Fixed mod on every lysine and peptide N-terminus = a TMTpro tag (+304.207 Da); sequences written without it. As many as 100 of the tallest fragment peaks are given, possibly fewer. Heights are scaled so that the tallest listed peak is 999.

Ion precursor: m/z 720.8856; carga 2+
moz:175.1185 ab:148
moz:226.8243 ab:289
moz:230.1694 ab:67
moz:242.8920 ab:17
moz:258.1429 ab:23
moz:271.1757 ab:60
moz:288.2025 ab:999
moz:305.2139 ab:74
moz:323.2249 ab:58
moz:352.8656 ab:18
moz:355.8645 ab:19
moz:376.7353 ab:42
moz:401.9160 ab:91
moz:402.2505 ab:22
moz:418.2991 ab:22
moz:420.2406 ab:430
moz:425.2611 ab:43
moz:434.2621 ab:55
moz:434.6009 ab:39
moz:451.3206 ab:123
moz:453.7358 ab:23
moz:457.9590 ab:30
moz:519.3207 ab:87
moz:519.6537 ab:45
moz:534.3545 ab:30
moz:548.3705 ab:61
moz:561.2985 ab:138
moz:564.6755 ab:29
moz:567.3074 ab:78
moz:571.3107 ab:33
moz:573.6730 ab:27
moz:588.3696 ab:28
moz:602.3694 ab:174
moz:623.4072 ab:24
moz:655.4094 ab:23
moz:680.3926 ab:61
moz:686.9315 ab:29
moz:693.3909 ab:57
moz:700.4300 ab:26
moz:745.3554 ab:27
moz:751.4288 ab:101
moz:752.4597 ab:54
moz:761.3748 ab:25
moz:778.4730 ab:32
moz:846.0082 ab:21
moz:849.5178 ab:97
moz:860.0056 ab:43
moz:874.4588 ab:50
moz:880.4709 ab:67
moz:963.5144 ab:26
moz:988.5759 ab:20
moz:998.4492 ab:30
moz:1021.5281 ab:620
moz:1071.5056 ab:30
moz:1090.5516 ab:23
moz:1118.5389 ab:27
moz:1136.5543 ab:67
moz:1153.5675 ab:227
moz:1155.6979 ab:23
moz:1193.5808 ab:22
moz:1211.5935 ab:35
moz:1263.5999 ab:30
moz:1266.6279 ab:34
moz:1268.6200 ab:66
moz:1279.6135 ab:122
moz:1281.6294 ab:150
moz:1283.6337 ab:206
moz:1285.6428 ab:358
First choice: N[Deamidated]FLAETGDIR - 0.99
Mods: deamidation on N1
Elemental formula: C57[13C]7H102N14[15N]2O21
Precursor mass error: -1.0 ppm
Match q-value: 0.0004
Observed mass: 1439.757 Da
Residues whose order the peaks leave open: T6-D8
Peak labels:
mz,ion
175.1185,y1+
271.1757,y2-NH3+
288.2025,y2+
305.2139,intact tag
420.2406,b1+
561.2985,y5+
567.3074,b2+
680.3926,b3+
751.4288,b4+
761.3748,y7+
874.4588,y8+
880.4709,b5+
963.5144,b6-H2O+
1021.5281,y9+
1153.5675,b8+

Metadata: The protein sample was treated with trypsin for digestion. Instrument used: Orbitrap Fusion Lumos.